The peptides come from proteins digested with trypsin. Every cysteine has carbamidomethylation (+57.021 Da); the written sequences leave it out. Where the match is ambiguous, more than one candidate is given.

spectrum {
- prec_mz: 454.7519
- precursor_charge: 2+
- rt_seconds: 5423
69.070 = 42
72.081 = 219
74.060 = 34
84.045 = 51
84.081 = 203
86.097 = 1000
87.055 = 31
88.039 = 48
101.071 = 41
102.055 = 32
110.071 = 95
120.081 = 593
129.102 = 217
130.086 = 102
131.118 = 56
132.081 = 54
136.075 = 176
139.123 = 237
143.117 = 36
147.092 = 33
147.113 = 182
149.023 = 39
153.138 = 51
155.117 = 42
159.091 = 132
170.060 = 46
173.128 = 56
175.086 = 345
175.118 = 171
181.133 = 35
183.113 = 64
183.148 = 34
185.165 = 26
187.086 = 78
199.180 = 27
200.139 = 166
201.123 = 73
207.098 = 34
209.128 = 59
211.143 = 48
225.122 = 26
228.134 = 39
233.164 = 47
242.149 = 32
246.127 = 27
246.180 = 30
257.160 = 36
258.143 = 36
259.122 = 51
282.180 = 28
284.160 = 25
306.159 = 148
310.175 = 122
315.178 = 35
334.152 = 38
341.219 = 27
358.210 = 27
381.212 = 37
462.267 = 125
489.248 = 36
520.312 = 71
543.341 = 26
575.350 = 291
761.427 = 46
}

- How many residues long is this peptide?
  Residues: 7.

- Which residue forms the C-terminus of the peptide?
  R, that is, arginine.

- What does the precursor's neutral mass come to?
  The calculation (m/z − 1.00728) × 2 returns 907.489 Da.

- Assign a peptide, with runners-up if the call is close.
  FWLSTVR - 95%

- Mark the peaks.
  72.081  V immonium
74.060  T immonium
86.097  L/I immonium
120.081  F immonium
159.091  W immonium
173.128  int(LS-CO)
175.118  y1
183.113  int(LS-H2O)
201.123  int(LS)
257.160  y2-NH3
306.159  a2
334.152  b2
358.210  y3-NH3
381.212  y6^2+
462.267  y4
575.350  y5
761.427  y6

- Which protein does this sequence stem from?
  tRNA-5-taurinomethyluridine 2-sulfurtransferase (A0A5K4FBT9), residues 194 to 200 (other genes whose proteins hold it: 1).

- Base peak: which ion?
  m/z 86.097, ion L/I immonium, the immonium ion of leucine or isoleucine.

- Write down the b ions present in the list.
  b2.

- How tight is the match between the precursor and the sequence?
  Calculation gives m/z 454.7531, hence an error of -2.6 ppm.